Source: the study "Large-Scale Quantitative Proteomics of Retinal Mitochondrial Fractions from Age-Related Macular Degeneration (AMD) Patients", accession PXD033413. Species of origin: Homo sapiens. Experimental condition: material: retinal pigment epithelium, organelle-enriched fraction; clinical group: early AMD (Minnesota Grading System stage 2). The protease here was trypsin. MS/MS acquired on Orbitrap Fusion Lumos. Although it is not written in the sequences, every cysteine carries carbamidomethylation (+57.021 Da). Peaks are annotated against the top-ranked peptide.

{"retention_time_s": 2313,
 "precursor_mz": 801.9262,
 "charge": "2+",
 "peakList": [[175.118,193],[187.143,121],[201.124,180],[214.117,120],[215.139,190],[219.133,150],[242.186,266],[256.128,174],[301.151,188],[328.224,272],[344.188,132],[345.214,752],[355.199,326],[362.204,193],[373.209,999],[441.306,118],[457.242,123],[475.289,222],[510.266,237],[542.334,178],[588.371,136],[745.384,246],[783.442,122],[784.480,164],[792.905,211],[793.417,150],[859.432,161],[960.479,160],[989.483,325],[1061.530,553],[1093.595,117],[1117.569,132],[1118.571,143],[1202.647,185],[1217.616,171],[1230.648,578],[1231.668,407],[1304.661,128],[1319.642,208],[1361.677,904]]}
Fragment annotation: 219.133 y2 +TV, 373.209 y4 +PG, 510.266 y5 +H, 859.432 y8 +YSV, 960.479 y9 +T, 1061.530 y10 +T, 1217.616 y12 +GV, 1304.661 y13 +S, 1361.677 y14 +G, 745.384 y15^2 +K, 242.186 b2 +LK, 542.334 b6, 1093.595 b11, 1230.648 b12 +H, 201.124 y2-18, 355.199 y4-18, 1202.647 a12, 793.417 p-17^2, 256.128 internal PGT, 301.151 internal GSGV
Peptide matches: {"LKGSGVTTYSVHPGTV": "99%"}
Modified residues: none | Monoisotopic mass: 1601.8413 Da | Mass error: -2.2 ppm | Explained intensity: 59% | Bonds covered: 10 of 15 | Protein: Retinol dehydrogenase 11 (RDH11, Q8TC12) | Protein positions: 220-235 | Protein's organism: Homo sapiens | Observed mass: 1601.838 Da | Residues whose order the peaks leave open: G5-V6, Y9-V11, P13-G14, T15-V16